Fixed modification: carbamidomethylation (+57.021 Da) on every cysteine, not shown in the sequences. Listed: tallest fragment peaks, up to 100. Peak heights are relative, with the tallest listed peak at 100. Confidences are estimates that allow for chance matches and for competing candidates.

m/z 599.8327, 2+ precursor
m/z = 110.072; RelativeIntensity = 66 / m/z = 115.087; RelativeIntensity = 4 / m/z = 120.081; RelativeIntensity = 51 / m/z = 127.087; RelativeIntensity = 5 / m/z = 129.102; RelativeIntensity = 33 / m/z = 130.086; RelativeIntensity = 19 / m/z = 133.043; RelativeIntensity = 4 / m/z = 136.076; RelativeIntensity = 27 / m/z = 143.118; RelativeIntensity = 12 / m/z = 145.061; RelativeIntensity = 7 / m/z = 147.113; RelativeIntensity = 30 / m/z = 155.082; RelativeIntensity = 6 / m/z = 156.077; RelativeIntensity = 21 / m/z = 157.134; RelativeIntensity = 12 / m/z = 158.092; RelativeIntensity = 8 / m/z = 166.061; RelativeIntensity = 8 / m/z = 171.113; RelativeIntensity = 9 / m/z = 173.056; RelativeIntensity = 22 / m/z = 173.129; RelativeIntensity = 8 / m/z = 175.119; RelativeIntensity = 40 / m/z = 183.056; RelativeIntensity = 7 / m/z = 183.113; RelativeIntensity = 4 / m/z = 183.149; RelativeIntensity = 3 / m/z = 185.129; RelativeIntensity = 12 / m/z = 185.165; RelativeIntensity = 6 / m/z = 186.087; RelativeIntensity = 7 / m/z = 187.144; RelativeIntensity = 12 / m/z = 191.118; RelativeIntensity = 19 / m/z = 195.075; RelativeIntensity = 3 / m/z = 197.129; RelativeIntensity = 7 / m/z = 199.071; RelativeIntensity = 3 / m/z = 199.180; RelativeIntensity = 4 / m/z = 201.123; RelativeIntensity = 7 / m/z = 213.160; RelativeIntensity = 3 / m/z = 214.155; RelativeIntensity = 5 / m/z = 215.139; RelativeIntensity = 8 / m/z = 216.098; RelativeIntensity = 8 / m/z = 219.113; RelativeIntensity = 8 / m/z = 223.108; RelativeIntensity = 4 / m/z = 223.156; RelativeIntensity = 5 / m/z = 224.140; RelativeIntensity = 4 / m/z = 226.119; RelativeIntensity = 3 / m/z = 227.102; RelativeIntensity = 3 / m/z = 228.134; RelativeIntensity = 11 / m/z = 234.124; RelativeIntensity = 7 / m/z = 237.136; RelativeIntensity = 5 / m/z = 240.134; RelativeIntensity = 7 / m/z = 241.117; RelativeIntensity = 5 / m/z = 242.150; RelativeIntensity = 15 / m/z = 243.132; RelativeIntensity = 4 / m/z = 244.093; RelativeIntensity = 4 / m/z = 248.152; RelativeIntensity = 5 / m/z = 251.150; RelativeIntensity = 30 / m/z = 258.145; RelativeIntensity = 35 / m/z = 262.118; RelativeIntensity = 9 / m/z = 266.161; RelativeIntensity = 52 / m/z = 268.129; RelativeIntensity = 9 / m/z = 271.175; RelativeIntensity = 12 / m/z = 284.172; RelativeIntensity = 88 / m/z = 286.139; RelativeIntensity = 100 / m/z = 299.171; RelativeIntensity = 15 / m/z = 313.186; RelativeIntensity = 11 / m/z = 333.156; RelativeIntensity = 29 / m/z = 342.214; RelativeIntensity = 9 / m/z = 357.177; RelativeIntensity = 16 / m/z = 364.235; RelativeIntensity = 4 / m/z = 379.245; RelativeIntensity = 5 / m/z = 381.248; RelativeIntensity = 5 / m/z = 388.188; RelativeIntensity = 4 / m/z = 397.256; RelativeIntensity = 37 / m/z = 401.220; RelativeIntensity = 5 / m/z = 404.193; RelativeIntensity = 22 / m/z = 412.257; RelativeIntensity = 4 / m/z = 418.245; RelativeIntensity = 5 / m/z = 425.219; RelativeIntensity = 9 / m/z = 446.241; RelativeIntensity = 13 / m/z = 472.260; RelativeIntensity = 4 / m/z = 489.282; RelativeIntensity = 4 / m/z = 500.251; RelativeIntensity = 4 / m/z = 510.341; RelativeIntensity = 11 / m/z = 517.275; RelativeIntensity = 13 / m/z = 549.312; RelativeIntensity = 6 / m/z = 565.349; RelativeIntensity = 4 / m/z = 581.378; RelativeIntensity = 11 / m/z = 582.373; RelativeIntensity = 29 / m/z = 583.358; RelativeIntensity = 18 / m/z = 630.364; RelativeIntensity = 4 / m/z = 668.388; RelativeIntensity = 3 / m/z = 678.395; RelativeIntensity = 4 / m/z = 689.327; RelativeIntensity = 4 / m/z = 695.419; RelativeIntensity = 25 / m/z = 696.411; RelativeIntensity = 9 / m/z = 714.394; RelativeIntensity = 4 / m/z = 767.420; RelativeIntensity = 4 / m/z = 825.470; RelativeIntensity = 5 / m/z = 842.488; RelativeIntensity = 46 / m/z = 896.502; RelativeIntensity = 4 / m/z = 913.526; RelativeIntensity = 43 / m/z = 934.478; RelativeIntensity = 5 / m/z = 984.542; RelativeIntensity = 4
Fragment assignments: {"y1+ +K": 147.113, "y2+ +H": 284.172, "y3+ +I": 397.256, "y4+ +I": 510.341, "y5+ +A": 581.378, "y6+ +N": 695.419, "y7+ +F": 842.488, "y8+ +A": 913.526, "b2+ +DG": 173.056, "b3+ +L": 286.139, "b4+ +A": 357.177, "b7+ +FNA": 689.327, "y1-H2O+": 129.102, "y1-NH3+": 130.086, "y2-H2O+": 266.161, "y3-H2O+": 379.245, "y6-NH3+": 678.395, "y8-NH3+": 896.502, "b3-H2O+": 268.129, "a2+": 145.061, "a3+": 258.145, "internal GL-CO": 143.118, "internal LA-CO": 157.134, "internal NA-CO": 158.092, "internal GL": 171.113, "internal LA": 185.129, "internal NA": 186.087, "internal AF-CO": 191.118, "internal AF": 219.113, "internal IH-CO": 223.156, "internal FN-CO": 234.124, "internal GLA": 242.150, "internal IH": 251.150, "internal FN": 262.118, "internal NAI": 299.171, "internal AFN": 333.156, "internal IIH": 364.235, "internal AFNA": 404.193, "internal NAII": 412.257, "internal LAFN": 446.241, "H immonium": 110.072, "F immonium": 120.081}
Top candidate: DGLAFNAIIHK
Confidence: 99%
PTMs: none
Chemical formula: C55H87N15O15
Error: +0.2 ppm
Intensity explained: 69%
Cleavages seen: 9 of 10
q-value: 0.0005
Neutral mass: 1197.651 Da

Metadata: The study covers Spodoptera frugiperda and Trichoplusia ni. Conditions of this sample: strain: Sf21; material: cells; extract: tryptic peptides, high pH reversed-phase prefractionated; method: MaxQuant Andromeda peak list, HCD FTMS. Protease used: trypsin. Charge deconvolution was applied to those fragments whose charge was readable.